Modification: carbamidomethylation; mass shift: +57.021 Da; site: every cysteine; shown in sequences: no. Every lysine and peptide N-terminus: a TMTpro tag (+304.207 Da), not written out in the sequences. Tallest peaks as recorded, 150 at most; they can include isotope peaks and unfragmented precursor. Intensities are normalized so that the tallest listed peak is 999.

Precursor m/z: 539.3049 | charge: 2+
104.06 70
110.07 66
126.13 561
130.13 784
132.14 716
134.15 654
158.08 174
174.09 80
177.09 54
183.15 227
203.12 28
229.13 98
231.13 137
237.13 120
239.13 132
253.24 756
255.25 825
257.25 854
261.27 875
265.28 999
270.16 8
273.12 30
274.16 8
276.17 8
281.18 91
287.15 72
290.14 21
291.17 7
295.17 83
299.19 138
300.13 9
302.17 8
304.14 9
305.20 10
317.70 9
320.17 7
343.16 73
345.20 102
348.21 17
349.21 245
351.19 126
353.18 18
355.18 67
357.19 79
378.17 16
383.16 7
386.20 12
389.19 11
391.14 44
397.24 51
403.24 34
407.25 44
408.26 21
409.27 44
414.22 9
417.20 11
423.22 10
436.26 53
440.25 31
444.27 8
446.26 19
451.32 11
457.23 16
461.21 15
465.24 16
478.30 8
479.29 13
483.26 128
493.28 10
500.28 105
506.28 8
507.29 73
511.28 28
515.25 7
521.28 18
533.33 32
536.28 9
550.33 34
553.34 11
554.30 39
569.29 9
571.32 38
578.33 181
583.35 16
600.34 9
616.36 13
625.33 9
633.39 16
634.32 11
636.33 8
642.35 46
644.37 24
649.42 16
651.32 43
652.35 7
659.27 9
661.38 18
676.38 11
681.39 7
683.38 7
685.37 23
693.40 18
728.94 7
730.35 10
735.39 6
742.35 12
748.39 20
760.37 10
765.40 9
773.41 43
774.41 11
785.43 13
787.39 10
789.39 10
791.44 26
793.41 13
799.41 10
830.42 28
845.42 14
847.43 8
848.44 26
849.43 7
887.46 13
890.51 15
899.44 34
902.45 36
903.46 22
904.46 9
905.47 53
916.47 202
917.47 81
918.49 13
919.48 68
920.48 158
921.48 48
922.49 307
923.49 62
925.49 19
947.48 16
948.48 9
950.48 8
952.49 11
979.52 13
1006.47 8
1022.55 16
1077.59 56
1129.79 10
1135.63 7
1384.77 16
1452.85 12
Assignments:
mz,ion
290.14,y2
500.28,y4
571.32,y5
642.35,y6
436.26,b1
507.29,b2
578.33,b3
273.12,y2-17
386.20,y3-17
483.26,y4-17
554.30,y5-17
625.33,y6-17
408.26,a1
479.29,a2
550.33,a3
104.06,immonium M
126.13,reporter ion
130.13,reporter ion
132.14,reporter ion
134.15,reporter ion
Best match: MAAPIDR [90%]
Modifications: only the fixed ones | Chemical formula: C40[13C]7H81N11[15N]2O13S | Calculated mass: 1076.5973 Da | Share of listed intensity explained: 28% | Bond coverage: 4 of 6 | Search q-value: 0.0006

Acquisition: The biological source of the sample is Cricetulus griseus. Sample details: run type: fraction series; strain: CHO-K1 GS; material: cells; extract: tryptic peptides, high pH reversed-phase fraction; fraction: fraction 2. For digestion, trypsin was used. Measurements were performed with timsTOF Pro as the instrument.